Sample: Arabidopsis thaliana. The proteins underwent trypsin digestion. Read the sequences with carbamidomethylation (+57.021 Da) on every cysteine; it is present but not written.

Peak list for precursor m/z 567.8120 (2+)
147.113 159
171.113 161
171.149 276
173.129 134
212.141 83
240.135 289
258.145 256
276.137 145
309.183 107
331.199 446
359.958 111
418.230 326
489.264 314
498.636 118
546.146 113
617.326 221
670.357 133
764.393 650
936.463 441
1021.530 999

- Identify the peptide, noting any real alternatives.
  IGSLFQASPSK
Match confidence: 99%

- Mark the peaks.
  y10 (1021.530); y7 (764.393); y3 (331.199); y4 (418.230); y5 (489.264); b3-H2O (240.135); b3 (258.145); y6 (617.326); b2 (171.113); y1 (147.113); internal-FQ (276.137)

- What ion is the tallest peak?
  Assignment for m/z 1021.530: y10, i.e. the last 10 residues (GSLFQASPSK), charge 1+.

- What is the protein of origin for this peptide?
  Nuclear pore complex protein NUP1 (NUP1, Q9CAF4), residues 320 to 330; the same sequence is also encoded elsewhere (other genes: 2).